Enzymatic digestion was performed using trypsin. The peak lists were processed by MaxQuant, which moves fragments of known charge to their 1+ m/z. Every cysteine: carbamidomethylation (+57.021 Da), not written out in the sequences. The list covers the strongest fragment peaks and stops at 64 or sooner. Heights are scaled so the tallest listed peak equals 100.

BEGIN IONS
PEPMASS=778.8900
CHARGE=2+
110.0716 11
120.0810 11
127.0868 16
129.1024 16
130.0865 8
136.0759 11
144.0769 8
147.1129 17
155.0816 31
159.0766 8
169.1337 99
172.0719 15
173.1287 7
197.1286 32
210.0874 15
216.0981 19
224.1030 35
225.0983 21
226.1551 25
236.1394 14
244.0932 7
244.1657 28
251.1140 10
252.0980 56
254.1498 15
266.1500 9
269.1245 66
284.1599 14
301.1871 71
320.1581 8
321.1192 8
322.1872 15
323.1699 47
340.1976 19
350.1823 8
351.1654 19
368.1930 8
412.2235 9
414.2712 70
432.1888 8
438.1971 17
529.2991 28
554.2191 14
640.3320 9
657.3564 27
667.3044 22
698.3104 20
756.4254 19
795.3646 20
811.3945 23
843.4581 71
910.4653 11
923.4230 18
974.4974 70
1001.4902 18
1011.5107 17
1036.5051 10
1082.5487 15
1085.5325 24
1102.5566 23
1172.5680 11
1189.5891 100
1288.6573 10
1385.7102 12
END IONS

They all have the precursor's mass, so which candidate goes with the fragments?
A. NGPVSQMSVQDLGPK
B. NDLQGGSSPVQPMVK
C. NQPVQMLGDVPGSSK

Candidate A: NGPVSQMSVQDLGPK. Matched b and y ions stand at 16 for A, 1 for B and 2 for C.

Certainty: very high, 99%
Peak identities: int. GP-CO (127.0868), y1-H2O (129.1024), y1-NH3 (130.0865), a2 (144.0769), y1 (147.1129), int. GP (155.0816), int. PV-CO (169.1337), b2 (172.0719), int. PV (197.1286), int. SQ (216.0981), y2-H2O (226.1551), int. QD (244.0932), y2 (244.1657), b3-H2O (251.1140), b3-NH3 (252.0980), int. GPV (254.1498), b3 (269.1245), y3-NH3 (284.1599), y3 (301.1871), a4 (340.1976), b4-H2O (350.1823), b4-NH3 (351.1654), b4 (368.1930), y4 (414.2712), b5-NH3 (438.1971), y5 (529.2991), y6-NH3 (640.3320), y6 (657.3564), y7 (756.4254), y8 (843.4581), y9 (974.4974), y10-NH3 (1085.5325), y10 (1102.5566), y11-NH3 (1172.5680), y11 (1189.5891), y12 (1288.6573), y13 (1385.7102)